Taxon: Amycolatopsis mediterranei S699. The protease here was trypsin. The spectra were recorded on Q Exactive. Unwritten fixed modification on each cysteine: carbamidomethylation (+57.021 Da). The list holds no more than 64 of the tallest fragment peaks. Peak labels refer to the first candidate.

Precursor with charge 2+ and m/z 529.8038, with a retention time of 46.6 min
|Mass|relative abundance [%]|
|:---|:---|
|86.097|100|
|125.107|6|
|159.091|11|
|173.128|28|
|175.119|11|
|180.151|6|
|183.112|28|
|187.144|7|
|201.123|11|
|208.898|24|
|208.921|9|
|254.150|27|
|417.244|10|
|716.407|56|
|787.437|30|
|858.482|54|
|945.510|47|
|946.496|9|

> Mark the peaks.
y(1) +R (175.119), y(3) +IE (417.244), y(5) +WL (716.407), y(6) +A (787.437), y(7) +A (858.482), y(8) +S (945.510), b(2) +LS (201.123), b(2)-H2O (183.112), b(3)-H2O (254.150), a(2) (173.128), immonium L/I (86.097), immonium W (159.091)

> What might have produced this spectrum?
LSAAWLIER
Estimated confidence: near certain, 99%

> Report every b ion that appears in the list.
b2.